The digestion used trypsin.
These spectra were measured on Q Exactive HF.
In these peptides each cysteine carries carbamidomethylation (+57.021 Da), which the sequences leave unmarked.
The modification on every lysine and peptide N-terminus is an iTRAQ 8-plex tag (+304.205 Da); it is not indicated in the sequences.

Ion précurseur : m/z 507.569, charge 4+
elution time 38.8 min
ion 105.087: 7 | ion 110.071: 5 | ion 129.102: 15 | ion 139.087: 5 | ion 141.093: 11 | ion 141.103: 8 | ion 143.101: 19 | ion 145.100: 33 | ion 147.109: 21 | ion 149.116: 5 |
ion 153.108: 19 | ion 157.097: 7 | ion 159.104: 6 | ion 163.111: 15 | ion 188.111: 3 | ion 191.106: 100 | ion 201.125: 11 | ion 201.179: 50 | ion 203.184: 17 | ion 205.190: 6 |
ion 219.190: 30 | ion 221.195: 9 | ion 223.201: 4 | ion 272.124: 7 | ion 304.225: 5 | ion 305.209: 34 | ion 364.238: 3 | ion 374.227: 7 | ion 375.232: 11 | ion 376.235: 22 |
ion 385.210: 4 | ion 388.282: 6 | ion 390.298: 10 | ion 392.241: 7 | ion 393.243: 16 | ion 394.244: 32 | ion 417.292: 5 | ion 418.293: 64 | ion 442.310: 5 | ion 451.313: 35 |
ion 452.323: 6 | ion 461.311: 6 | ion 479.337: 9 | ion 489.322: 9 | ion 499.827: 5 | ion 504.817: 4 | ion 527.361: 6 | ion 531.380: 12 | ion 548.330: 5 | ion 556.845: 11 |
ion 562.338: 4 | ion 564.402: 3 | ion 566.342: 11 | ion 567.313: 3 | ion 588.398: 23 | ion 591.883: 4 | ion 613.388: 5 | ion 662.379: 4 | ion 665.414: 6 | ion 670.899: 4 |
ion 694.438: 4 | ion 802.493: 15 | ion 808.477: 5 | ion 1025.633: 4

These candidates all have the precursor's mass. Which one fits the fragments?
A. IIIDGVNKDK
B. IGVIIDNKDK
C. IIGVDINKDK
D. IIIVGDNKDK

Option C: IIGVDINKDK.

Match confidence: 0.99
Marked peaks: y1 (451.313) | y2 (566.342) | y3^2 (499.827) | y4^2 (556.845) | y5^2 (613.388) | y6^2 (670.899) | b1 (418.293) | b2 (531.380) | b3 (588.398) | b5 (802.493) | y2-H2O (548.330) | a1 (390.298) | internal GVD (272.124) | tag ion (305.209)